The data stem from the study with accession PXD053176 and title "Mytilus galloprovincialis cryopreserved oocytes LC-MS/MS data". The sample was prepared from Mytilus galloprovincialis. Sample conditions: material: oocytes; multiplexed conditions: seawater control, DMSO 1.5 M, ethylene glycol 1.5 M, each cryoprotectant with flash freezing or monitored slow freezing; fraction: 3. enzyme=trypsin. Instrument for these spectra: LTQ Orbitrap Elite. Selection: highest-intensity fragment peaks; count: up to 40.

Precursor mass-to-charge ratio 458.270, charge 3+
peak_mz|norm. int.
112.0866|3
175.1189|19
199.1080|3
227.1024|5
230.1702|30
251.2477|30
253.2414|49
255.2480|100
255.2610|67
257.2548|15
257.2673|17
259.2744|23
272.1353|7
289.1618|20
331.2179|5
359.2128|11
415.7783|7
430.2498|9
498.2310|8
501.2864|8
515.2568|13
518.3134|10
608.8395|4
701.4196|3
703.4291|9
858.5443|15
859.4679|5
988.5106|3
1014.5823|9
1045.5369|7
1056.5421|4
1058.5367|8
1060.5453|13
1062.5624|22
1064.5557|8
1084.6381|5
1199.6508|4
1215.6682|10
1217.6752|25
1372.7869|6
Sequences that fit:
- [TMT6plex]-EAAK[TMT6plex]PENR (99%)
Mods: a TMT 6/10/11-plex tag on the N-terminus and a TMT 6/10/11-plex tag on K4; Chemical formula: C53[13C]8H103N15[15N]2O18; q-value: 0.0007; Precursor neutral mass: 1371.788 Da
Matched peaks:
112.0866	imm R-NH3
175.1189	y1+
230.1702	tag ion
272.1353	y2-NH3+
289.1618	y2+
331.2179	a1+
359.2128	b1+
430.2498	b2+
498.2310	y4-NH3+
501.2864	b3+
515.2568	y4+
858.5443	b4+
1014.5823	y7+
1084.6381	b6+
1372.7869	prec+